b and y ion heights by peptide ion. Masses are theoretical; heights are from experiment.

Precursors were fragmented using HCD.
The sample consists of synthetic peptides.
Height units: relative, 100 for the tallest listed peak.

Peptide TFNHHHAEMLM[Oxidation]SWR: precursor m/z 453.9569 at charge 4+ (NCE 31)
(175.119,13%) y1+ | (249.123,6%) b2+ | (325.479,1%) b8+++ | (361.198,14%) y2+ | (387.675,8%) b6++ | (423.194,12%) b7++
(448.230,54%) y3+ | (487.715,100%) b8++ | (500.225,2%) b4+ | (553.235,51%) b9++ | (595.266,12%) y4+ | (609.777,12%) b10++
(637.284,4%) b5+ | (708.350,3%) y5+ | (774.343,2%) b6+ | (974.423,4%) b8+

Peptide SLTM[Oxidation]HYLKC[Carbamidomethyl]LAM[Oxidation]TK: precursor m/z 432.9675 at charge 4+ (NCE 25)
(147.113,1%) y1+ | (201.123,10%) b2+ | (370.177,4%) y6++ | (395.196,3%) y3+ | (427.555,5%) y10+++ | (434.225,4%) y7++
(466.233,8%) y4+ | (476.566,4%) y11+++ | (490.767,3%) y8++ | (510.249,100%) y12+++ | (547.944,11%) y13+++ | (572.299,7%) y9++
(579.317,4%) y5+ | (640.828,17%) y10++ | (714.346,2%) y11++ | (739.348,9%) y6+ | (741.351,1%) b12++ | (764.870,1%) y12++
(867.443,1%) y7+

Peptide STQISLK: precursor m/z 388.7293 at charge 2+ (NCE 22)
(147.113,20%) y1+ | (189.087,61%) b2+ | (260.197,13%) y2+ | (294.689,11%) y5++ | (317.146,8%) b3+ | (345.213,21%) y6++
(347.229,33%) y3+ | (430.230,3%) b4+ | (460.313,53%) y4+ | (517.262,2%) b5+ | (588.372,100%) y5+ | (630.346,1%) b6+
(689.419,8%) y6+

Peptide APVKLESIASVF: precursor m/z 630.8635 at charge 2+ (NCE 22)
(166.086,43%) y1+ | (169.097,5%) b2+ | (265.155,60%) y2+ | (268.166,8%) b3+ | (352.187,17%) y3+ | (396.261,7%) b4+
(419.755,7%) b8++ | (423.224,19%) y4+ | (455.274,28%) b9++ | (498.790,100%) b10++ | (509.345,6%) b5+ | (536.308,3%) y5+
(548.324,53%) b11++ | (595.345,8%) y11++ | (623.340,7%) y6+ | (638.387,22%) b6+ | (725.419,8%) b7+ | (752.383,1%) y7+
(838.503,37%) b8+ | (865.467,3%) y8+ | (909.540,44%) b9+ | (993.562,4%) y9+ | (996.572,85%) b10+ | (1092.630,3%) y10+
(1095.641,20%) b11+

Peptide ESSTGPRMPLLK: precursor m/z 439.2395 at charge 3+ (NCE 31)
(147.113,42%) y1+ | (217.082,2%) b2+ | (235.670,2%) y4++ | (260.197,22%) y2+ | (373.281,2%) y3+ | (379.241,1%) y6++
(427.768,23%) y7++ | (456.278,100%) y8++ | (470.334,12%) y4+ | (506.802,56%) y9++ | (550.318,65%) y10++ | (593.834,23%) y11++
(601.374,2%) y5+ | (854.528,1%) y7+ | (911.549,4%) y8+

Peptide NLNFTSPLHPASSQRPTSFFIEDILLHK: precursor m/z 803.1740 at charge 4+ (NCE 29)
(147.113,7%) y1+ | (228.134,100%) b2+ | (284.172,32%) y2+ | (342.177,28%) b3+ | (397.256,11%) y3+ | (489.246,15%) b4+
(510.340,3%) y4+ | (623.424,11%) y5+ | (729.392,9%) y19+++ | (738.451,6%) y6+ | (775.078,13%) y20+++ | (845.124,31%) y22+++
(867.493,8%) y7+ | (874.134,30%) y23+++ | (887.462,5%) b8+ | (907.817,36%) y24+++ | (938.480,7%) b25+++ | (956.840,30%) y25+++
(994.854,48%) y26+++ | (1009.539,6%) y17++ | (1093.584,52%) y19++ | (1162.113,7%) y20++ | (1267.182,7%) y22++ | (1310.698,5%) y23++
(1350.674,7%) b24++ | (1361.222,5%) y24++ | (1361.746,6%) y11+

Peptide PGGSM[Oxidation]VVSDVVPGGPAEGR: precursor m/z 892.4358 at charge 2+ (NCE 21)
(155.081,1%) b2+ | (175.119,1%) y1+ | (212.103,1%) b3+ | (232.140,6%) y2+ | (299.135,2%) b4+ | (361.183,1%) y3+
(446.170,4%) b5+ | (529.273,2%) y5+ | (545.239,12%) b6+ | (586.294,3%) y6+ | (643.316,3%) y7+ | (644.307,21%) b7+
(731.339,4%) b8+ | (740.369,100%) y8+ | (839.437,15%) y9+ | (843.909,1%) y18++ | (846.366,10%) b9+ | (938.505,10%) y10+
(945.435,10%) b10+ | (1044.503,42%) b11+ | (1053.532,4%) y11+ | (1140.564,13%) y12+ | (1141.556,8%) b12+ | (1198.577,1%) b13+
(1239.633,7%) y13+ | (1255.599,1%) b14+ | (1338.701,3%) y14+ | (1552.731,1%) b17+

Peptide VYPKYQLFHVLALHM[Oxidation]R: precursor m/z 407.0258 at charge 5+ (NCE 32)
(175.119,68%) y1+ | (230.110,43%) y3++ | (263.139,38%) b2+ | (286.652,18%) y4++ | (322.154,39%) y2+ | (326.179,9%) b5++
(331.520,32%) y8+++ | (378.713,34%) y6++ | (428.247,26%) y7++ | (459.213,100%) y3+ | (488.287,7%) b4+ | (496.777,50%) y8++
(515.278,28%) y12+++ | (557.977,7%) y13+++ | (570.311,17%) y9++ | (572.297,56%) y4+ | (588.814,6%) b9++ | (626.853,20%) y10++
(643.334,71%) y5+ | (756.419,100%) y6+ | (772.414,10%) y12++ | (855.480,43%) b14++ | (855.487,43%) y7+

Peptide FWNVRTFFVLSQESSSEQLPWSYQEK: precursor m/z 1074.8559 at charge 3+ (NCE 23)
(147.113,5%) y1+ | (276.155,3%) y2+ | (404.214,6%) y3+ | (469.224,5%) y7++ | (567.277,8%) y4+ | (654.309,15%) y5+
(654.317,15%) y10++ | (827.922,11%) b13++ | (840.389,8%) y6+ | (871.438,4%) b14++ | (937.441,100%) y7+ | (951.484,5%) b7+
(1022.992,4%) b17++ | (1050.526,22%) y8+ | (1087.021,17%) b18++ | (1098.552,5%) b8+ | (1143.563,18%) b19++ | (1178.584,9%) y9+
(1192.089,3%) b20++ | (1197.620,15%) b9+ | (1307.627,14%) y10+ | (1310.704,15%) b10+ | (1394.659,7%) y11+ | (1481.691,6%) y12+
(1568.723,5%) y13+

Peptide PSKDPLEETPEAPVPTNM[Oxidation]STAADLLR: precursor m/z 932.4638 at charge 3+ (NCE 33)
(175.119,31%) y1+ | (185.092,9%) b2+ | (294.179,14%) y5++ | (313.187,9%) b3+ | (401.287,17%) y3+ | (428.214,13%) b4+
(587.351,16%) y5+ | (647.812,10%) b12++ | (653.327,100%) y12++ | (696.338,10%) b13++ | (751.388,11%) y14++ | (767.393,11%) b7+
(846.468,33%) y8+ | (896.436,15%) b8+ | (975.462,9%) b18++ | (993.503,24%) y9+ | (997.484,36%) b9+ | (1107.546,13%) y10+
(1208.594,13%) y11+ | (1223.579,14%) b11+ | (1294.616,24%) b12+ | (1305.647,71%) y12+ | (1490.737,23%) b14+ | (1501.768,15%) y14+

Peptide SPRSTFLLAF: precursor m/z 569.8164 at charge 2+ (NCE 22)
(166.086,36%) y1+ | (237.123,74%) y2+ | (338.674,1%) b6++ | (341.193,1%) b3+ | (350.207,9%) y3+ | (395.216,17%) b7++
(428.225,1%) b4+ | (451.758,100%) b8++ | (463.292,2%) y4+ | (487.277,99%) b9++ | (526.300,1%) y9++ | (529.273,2%) b5+
(610.360,1%) y5+ | (676.341,7%) b6+ | (789.425,44%) b7+ | (902.509,72%) b8+ | (973.547,27%) b9+

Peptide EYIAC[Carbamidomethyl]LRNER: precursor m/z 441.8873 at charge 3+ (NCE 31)
(175.119,6%) y1+ | (287.656,1%) y4++ | (293.113,1%) b2+ | (304.162,1%) y2+ | (344.198,4%) y5++ | (418.204,2%) y3+
(424.214,17%) y6++ | (459.732,100%) y7++ | (516.274,50%) y8++ | (597.806,5%) y9++

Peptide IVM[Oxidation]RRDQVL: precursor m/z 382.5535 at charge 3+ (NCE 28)
(132.102,20%) y1+ | (213.160,3%) b2+ | (231.170,1%) y2+ | (394.216,58%) b6++ | (458.245,100%) b7++ | (467.250,10%) y7++
(507.779,14%) b8++ | (516.296,1%) b4+ | (516.785,26%) y8++

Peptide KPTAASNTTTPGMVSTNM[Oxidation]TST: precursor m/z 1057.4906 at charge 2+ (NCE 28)
(207.098,3%) y2+ | (226.155,9%) b2+ | (327.203,4%) b3+ | (398.240,4%) b4+ | (455.181,9%) y4+ | (469.277,7%) b5+
(556.309,4%) b6+ | (569.224,9%) y5+ | (629.808,3%) b13++ | (670.352,6%) b7+ | (679.343,5%) b14++ | (757.303,12%) y7+
(771.400,8%) b8+ | (830.404,3%) b17++ | (856.372,7%) y8+ | (872.447,25%) b9+ | (903.922,13%) b18++ | (954.445,2%) b19++
(973.495,100%) b10+ | (1127.569,6%) b12+ | (1141.486,53%) y11+ | (1242.534,6%) y12+ | (1258.610,27%) b13+ | (1357.678,54%) b14+
(1444.710,15%) b15+ | (1545.758,11%) b16+ | (1659.801,6%) b17+